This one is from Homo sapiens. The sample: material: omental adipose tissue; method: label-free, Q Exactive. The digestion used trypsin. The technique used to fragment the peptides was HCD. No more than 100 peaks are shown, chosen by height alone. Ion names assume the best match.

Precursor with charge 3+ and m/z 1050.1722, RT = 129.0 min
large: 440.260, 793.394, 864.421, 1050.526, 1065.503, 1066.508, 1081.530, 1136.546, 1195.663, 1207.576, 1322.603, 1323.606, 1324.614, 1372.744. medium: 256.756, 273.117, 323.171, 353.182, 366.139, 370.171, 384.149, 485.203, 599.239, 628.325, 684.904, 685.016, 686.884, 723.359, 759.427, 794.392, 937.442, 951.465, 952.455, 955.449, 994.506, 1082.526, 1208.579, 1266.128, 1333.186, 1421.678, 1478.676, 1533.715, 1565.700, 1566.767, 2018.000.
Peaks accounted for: y6 (793.394) | y7 (864.421) | y8 (951.465) | y9 (1065.503) | y10 (1136.546) | y11 (1207.576) | y12 (1322.603) | y13 (1421.678) | y14 (1478.676) | y15 (1565.700) | y23++ (1266.128) | b3 (273.117) | b9 (955.449) | b4-NH3 (384.149) | b5-NH3 (485.203) | b6-H2O (599.239) | b9-H2O (937.442) | y6 isotope (794.392) | y9 isotope (1066.508) | y11 isotope (1208.579) | y12 isotope (1323.606) | y12 2nd isotope (1324.614)
Top candidate: QSGQTDPLQKEELQSGVDAANSAAQQYQR with an M+1 precursor
ID confidence: 90%
Close rivals: none close
PTMs: none